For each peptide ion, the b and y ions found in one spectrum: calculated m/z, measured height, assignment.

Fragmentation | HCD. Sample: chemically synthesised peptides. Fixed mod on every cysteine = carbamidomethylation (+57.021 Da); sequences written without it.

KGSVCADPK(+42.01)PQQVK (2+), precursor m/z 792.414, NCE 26
1455.726 40 y13, 1212.604 120 y10, 1210.589 50 b11, 985.477 500 b9, 981.536 110 y8
866.509 1000 y7, 728.367 50 y13(2+), 719.361 200 b13(2+), 718.319 900 b7, 669.827 140 b12(2+)
603.292 50 b6, 599.351 400 y5, 532.255 30 b5, 372.224 50 b4, 246.181 50 y2
147.113 30 y1

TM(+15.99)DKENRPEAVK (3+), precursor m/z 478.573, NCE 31
1188.531 20 b10, 942.500 40 y8, 813.458 30 y7, 666.832 160 y11(2+), 644.304 390 b11(2+)
594.769 540 b10(2+), 593.315 1000 y10(2+), 559.251 130 b9(2+), 543.314 90 y5, 535.801 350 y9(2+)
492.212 20 b4, 471.754 140 y8(2+), 446.203 60 b7(2+), 407.233 310 y7(2+), 364.117 80 b3
317.218 70 y3, 272.160 10 y5(2+), 249.090 140 b2, 246.181 60 y2, 147.113 530 y1

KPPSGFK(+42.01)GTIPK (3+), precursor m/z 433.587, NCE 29
942.504 50 b9, 784.435 40 b7, 685.424 160 y6, 614.330 150 b6, 585.830 30 y11(2+)
537.303 40 y10(2+), 528.298 10 b10(2+), 515.319 580 y5, 467.261 180 b5, 458.297 30 y4
416.750 10 y7(2+), 410.240 10 b4, 392.721 40 b7(2+), 357.250 90 y3, 343.216 90 y6(2+)
244.166 1000 y2, 226.155 250 b2, 147.113 130 y1

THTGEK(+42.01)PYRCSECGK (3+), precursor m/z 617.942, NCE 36
1326.593 20 y10, 1156.487 420 y9, 1059.435 40 y8, 896.371 40 y7, 807.356 600 y13(2+)
756.832 300 y12(2+), 744.830 20 b12(2+), 740.270 30 y6, 728.321 40 y11(2+), 696.331 20 b6
663.800 240 y10(2+), 580.240 30 y5, 578.747 150 y9(2+), 526.226 10 b5, 493.208 30 y4
364.165 240 y3, 340.162 90 b3, 239.114 1000 b2, 204.134 210 y2, 147.113 100 y1

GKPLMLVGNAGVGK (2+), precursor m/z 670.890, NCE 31
1155.655 756 y12, 1137.645 85 b12, 1058.603 281 y11, 1038.576 37 b11, 981.555 24 b10
945.519 927 y10, 814.478 805 y9, 739.453 73 b7, 701.394 744 y8, 642.379 37 y13(2+)
640.385 73 b6, 602.326 878 y7, 578.331 1000 y12(2+), 569.326 24 b12(2+), 545.304 98 y6
527.301 98 b5, 473.263 24 y10(2+), 431.261 110 y5, 396.261 85 b4, 360.224 146 y4
303.203 73 y3, 283.176 49 b3, 204.134 293 y2, 186.124 524 b2, 147.113 122 y1

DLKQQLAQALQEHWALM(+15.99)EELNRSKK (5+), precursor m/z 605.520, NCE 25
1050.039 19 y17(2+), 1014.520 38 y16(2+), 957.978 38 y15(2+), 829.428 19 y13(2+), 804.422 76 y20(3+)
797.452 76 b7, 766.727 868 y19(3+), 752.399 19 b13(2+), 743.048 1000 y18(3+), 726.414 189 b6
700.362 830 y17(3+), 676.683 245 y16(3+), 667.858 38 y11(2+), 638.988 57 y15(3+), 613.330 509 b5
596.302 113 y14(3+), 575.798 94 y9(2+), 553.287 94 y13(3+), 498.777 76 b9(2+), 485.272 19 b4
463.259 76 b8(2+), 399.229 245 b7(2+), 363.711 302 b6(2+), 307.169 113 b5(2+), 229.118 94 b2
147.113 57 y1

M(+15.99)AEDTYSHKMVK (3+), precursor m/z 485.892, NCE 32
1108.546 110 y9, 993.519 100 y8, 892.471 300 y7, 729.408 740 y6, 654.816 730 y11(2+)
642.376 460 y5, 619.298 670 y10(2+), 605.747 50 b10(2+), 554.776 820 y9(2+), 540.227 40 b9(2+)
505.317 560 y4, 497.263 620 y8(2+), 446.739 340 y7(2+), 377.222 430 y3, 365.207 300 y6(2+)
348.122 150 b3, 321.691 300 y5(2+), 246.181 370 y2, 219.080 330 b2, 147.113 1000 y1